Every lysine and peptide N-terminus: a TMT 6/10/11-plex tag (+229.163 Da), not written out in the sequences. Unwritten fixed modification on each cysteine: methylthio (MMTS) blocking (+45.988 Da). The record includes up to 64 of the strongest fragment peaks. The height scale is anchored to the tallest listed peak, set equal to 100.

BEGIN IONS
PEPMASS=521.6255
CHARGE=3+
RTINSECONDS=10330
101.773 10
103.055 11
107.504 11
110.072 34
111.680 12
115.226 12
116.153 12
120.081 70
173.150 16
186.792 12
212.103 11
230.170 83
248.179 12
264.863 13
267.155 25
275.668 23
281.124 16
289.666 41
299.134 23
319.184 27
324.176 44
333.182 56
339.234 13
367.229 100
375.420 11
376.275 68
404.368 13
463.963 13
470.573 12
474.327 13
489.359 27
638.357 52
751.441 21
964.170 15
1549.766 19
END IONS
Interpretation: HPNSFICLK 0.99
Theoretical neutral mass: 1561.8515 Da
Mass error: +2.0 ppm
Share of listed intensity explained: 69%
Organism: Oryctolagus cuniculus
Order not shown by the fragments: P2-N3
Marked peaks: Imm-H (110.072); Imm-F (120.081); internal PN (212.103); tag ion (230.170); internal PNS-H2O (281.124); b3^2+ (289.666); internal PNS (299.134); b4-H2O^2+ (324.176); b4^2+ (333.182); a1 (339.234); b1 (367.229); y1 (376.275); y2 (489.359); y3 (638.357); y4 (751.441)

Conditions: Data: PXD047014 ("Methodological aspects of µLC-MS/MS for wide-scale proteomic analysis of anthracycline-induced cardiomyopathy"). Species: Oryctolagus cuniculus. The study tests whether microflow LC-MS/MS can replace nanoflow LC-MS/MS for deep TMT-based proteomics, applied to rabbit left ventricular myocardium from severe daunorubicin-induced cardiomyopathy. Three daunorubicin-treated and three saline control rabbits were TMT-labelled, pooled, and analysed after 1D or 2D (high-pH fractionation) separation. Proteolysis: trypsin. Instrument = Q Exactive; fragmentation = HCD.